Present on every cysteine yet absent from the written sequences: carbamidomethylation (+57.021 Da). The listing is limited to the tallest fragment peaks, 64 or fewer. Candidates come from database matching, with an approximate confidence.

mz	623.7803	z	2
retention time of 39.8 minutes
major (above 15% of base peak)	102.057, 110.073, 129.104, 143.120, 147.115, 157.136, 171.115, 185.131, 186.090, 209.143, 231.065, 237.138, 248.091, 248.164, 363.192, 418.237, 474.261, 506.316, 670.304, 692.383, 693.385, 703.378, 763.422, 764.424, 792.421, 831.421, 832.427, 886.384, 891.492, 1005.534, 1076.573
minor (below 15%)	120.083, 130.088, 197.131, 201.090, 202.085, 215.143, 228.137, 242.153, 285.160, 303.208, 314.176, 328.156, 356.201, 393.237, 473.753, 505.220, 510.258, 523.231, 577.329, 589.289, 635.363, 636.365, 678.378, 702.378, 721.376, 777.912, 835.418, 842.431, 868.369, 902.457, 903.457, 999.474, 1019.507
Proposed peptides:
  EHANAFSELND: 50%
Observed mass: 1245.546 Da
Assignments: 102.06 (a1), 110.07 (imm. H), 120.08 (imm. F), 231.07 (y2-17), 248.09 (y2), 505.22 (b5-18), 523.23 (b5), 670.30 (b6), 868.37 (b8-18), 886.38 (b8)

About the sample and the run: Experimental condition: material: bacterial cells; medium: meat simulation medium; time: exponential growth phase. Digestion was done with trypsin. Fragment spectra were generated by HCD and measured on Q Exactive HF-X.